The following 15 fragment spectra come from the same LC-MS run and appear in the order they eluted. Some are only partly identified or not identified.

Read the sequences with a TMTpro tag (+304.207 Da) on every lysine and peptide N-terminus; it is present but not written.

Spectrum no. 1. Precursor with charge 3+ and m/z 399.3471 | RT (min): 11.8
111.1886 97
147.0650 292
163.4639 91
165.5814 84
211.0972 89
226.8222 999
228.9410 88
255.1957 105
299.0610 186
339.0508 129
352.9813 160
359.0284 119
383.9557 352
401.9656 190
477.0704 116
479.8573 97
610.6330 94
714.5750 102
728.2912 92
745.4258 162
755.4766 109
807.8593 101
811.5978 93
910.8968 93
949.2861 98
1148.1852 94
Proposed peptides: unknown
Observed mass: 1195.019 Da

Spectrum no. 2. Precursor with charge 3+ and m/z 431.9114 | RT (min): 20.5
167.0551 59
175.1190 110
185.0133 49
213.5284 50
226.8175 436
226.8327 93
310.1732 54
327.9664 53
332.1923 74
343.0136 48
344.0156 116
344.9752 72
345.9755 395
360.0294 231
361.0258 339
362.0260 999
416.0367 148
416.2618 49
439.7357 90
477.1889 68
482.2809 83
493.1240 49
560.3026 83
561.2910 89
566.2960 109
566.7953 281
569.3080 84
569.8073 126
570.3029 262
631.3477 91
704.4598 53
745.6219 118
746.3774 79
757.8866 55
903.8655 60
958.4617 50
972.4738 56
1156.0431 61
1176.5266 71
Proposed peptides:
#1 SRDSQIQR, probability 0.55
Observed mass: 1292.712 Da
Fragment assignments: 175.12 -> y1; 416.26 -> y3; 631.35 -> y5; 746.38 -> y6; 332.19 -> b3++; 439.74 -> b5++; 560.30 -> b7++

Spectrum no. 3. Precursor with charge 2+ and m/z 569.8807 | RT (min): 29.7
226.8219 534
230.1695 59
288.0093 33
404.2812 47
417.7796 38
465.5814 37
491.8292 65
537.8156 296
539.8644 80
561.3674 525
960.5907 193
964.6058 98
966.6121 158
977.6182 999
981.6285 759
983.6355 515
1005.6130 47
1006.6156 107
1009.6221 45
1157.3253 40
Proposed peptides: no peptide assigned
Observed mass: 1137.747 Da

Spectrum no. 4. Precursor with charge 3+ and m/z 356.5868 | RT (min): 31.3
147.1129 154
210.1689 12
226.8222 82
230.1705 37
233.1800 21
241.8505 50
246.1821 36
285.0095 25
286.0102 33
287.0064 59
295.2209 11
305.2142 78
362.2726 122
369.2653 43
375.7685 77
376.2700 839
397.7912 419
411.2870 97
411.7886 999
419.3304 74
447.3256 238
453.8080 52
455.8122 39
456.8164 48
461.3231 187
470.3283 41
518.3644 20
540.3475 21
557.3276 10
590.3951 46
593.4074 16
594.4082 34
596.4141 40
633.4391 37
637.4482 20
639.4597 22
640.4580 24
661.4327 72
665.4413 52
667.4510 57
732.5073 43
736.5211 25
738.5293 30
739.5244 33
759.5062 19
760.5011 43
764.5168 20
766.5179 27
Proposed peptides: unknown
Observed mass: 1066.739 Da

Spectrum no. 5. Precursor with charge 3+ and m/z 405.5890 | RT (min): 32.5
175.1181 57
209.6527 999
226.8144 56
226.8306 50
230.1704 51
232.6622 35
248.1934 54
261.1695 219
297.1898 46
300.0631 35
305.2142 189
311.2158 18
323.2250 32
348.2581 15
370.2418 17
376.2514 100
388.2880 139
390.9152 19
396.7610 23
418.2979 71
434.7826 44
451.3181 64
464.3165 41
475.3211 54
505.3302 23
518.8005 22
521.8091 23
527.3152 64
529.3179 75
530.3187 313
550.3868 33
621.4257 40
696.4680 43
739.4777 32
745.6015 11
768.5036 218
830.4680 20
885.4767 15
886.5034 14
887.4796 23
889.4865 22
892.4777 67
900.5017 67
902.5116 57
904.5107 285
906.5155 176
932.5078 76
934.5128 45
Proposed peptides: unassigned
Observed mass: 1213.745 Da

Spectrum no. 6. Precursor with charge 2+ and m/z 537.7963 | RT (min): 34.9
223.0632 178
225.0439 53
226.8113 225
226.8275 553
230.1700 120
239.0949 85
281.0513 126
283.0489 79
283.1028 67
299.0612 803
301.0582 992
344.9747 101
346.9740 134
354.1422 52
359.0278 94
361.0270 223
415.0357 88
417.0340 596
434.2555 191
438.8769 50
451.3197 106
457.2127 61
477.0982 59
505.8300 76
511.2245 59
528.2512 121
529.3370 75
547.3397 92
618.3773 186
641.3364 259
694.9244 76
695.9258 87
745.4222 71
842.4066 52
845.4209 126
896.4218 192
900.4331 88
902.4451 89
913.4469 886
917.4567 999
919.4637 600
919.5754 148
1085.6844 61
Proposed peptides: unassigned
Observed mass: 1073.578 Da

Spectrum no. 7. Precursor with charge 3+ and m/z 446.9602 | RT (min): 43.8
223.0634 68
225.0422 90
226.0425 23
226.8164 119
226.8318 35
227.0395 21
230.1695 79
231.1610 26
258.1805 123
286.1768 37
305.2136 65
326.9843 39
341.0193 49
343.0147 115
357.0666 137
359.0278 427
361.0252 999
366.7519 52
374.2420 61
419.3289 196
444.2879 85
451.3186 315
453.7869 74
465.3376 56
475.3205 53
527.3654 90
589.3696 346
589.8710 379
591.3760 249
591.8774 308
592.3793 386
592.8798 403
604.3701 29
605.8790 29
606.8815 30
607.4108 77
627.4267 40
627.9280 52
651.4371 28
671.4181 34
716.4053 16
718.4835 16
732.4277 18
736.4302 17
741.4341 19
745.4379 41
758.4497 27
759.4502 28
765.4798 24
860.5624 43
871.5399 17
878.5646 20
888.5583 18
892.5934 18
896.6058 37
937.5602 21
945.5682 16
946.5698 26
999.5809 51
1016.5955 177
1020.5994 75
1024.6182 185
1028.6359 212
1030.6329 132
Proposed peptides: no confident match
Observed mass: 1337.859 Da

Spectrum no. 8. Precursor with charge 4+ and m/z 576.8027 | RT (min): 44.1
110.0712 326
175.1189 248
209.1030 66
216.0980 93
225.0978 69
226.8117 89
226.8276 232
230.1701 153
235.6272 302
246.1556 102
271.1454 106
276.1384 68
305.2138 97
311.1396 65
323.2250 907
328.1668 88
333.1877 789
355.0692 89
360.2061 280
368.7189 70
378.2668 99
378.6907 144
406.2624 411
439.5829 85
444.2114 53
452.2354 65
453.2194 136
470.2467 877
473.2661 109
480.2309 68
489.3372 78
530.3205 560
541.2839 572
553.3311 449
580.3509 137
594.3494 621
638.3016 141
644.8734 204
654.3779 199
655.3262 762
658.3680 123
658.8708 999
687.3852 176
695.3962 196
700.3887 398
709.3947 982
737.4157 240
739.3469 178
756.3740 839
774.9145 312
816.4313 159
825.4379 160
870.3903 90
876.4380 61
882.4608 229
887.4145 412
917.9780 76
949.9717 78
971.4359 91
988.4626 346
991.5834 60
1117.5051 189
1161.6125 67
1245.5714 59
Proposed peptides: no confident match
Observed mass: 2303.182 Da

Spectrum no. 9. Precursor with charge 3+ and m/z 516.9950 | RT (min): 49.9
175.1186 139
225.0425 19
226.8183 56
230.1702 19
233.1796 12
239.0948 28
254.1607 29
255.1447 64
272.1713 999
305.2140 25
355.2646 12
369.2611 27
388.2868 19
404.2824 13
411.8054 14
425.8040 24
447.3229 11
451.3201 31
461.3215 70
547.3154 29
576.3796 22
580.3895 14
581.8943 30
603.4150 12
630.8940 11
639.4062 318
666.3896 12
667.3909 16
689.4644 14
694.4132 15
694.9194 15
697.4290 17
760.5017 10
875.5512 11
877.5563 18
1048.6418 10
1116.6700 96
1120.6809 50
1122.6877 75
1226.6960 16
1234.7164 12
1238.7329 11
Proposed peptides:
#1 KIALQDPR, probability 0.90
Calculated monoisotopic mass: 1547.9645 Da; Cleavages seen: 6 of 7; Observed mass: 1547.963 Da; Stretches of unproven order: L4-Q5
Fragment assignments: 175.12 -> y1; 272.17 -> y2; 369.26 -> b1++; 425.80 -> b2++; 461.32 -> b3++; 581.89 -> b5++; 639.41 -> b6++; 254.16 -> y2-H2O; 255.14 -> y2-NH3; 630.89 -> b6-NH3++; 305.21 -> tag ion

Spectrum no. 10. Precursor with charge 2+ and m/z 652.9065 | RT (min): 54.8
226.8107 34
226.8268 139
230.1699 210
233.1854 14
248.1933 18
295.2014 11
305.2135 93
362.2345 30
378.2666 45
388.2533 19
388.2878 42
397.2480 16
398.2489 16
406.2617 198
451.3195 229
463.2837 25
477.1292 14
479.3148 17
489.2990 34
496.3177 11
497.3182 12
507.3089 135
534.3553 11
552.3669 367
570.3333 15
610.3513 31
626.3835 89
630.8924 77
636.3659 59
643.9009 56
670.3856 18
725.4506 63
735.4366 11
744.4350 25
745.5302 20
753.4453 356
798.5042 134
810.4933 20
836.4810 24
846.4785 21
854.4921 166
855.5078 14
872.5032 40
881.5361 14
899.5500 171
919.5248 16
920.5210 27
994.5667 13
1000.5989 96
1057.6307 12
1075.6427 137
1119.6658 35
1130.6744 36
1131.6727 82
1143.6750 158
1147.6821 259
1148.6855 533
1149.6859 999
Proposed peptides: unassigned
Observed mass: 1303.798 Da

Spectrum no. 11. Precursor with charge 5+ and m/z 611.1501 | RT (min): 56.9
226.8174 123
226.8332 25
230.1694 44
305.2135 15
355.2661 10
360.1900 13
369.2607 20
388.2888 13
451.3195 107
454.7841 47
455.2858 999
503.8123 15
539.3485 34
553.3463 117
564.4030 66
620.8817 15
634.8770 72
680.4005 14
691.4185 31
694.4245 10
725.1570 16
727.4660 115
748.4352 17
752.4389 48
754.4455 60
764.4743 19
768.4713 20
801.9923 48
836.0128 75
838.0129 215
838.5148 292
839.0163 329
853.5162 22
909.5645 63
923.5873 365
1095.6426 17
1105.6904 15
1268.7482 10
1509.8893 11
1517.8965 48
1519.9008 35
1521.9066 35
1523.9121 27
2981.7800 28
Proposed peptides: unidentified
Observed mass: 3050.714 Da
A peptide near this m/z would explain some peaks: KGDPVYLK/3 at m/z 611.39, with 451.32 -> y1; 564.40 -> y2; 727.47 -> y3; 909.56 -> b3; 923.59 -> y5; 1095.64 -> y7; 1105.69 -> b5; 1268.75 -> b6

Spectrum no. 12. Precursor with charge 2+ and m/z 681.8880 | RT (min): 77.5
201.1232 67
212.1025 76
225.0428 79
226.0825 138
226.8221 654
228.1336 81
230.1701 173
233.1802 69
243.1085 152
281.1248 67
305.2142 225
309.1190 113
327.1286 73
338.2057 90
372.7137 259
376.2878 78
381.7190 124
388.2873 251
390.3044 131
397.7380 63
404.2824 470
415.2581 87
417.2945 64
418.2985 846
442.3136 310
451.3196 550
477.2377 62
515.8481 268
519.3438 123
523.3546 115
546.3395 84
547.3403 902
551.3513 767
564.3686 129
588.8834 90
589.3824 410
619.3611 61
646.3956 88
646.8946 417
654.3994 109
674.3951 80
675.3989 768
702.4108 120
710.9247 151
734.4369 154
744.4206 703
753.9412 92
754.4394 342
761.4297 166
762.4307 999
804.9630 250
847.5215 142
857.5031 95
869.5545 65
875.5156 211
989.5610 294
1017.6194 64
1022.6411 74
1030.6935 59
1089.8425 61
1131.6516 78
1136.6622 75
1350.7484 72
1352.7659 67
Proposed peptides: not identified
Observed mass: 1361.761 Da

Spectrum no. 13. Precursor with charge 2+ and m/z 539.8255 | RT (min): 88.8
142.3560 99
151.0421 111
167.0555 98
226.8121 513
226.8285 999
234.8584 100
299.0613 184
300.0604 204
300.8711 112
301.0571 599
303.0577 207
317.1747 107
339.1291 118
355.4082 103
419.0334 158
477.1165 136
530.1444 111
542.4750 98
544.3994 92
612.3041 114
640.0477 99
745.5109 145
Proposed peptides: none found
Observed mass: 1077.636 Da

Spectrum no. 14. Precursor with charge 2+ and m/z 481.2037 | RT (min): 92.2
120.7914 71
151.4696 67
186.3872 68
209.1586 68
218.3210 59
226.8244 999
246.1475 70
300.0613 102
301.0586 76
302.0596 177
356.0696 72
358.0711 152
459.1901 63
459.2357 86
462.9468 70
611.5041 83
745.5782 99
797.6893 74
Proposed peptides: unassigned
Observed mass: 960.393 Da

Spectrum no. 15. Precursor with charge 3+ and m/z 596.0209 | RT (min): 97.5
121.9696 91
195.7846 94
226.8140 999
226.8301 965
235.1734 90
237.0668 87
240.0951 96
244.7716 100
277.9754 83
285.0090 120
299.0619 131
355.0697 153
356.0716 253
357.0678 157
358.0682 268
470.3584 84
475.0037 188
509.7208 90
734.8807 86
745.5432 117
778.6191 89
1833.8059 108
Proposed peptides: unassigned
Observed mass: 1785.041 Da

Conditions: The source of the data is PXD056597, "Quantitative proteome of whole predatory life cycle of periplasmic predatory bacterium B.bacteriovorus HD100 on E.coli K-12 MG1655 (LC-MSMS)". Sample from Bdellovibrio bacteriovorus HD100. The sample: strain: HD100 and K-12 MG1655; material: cell pellet; genotype: wild type; medium: Ca/HEPES buffer. Enzymatic digestion was performed using trypsin. The data come from Orbitrap Fusion Lumos.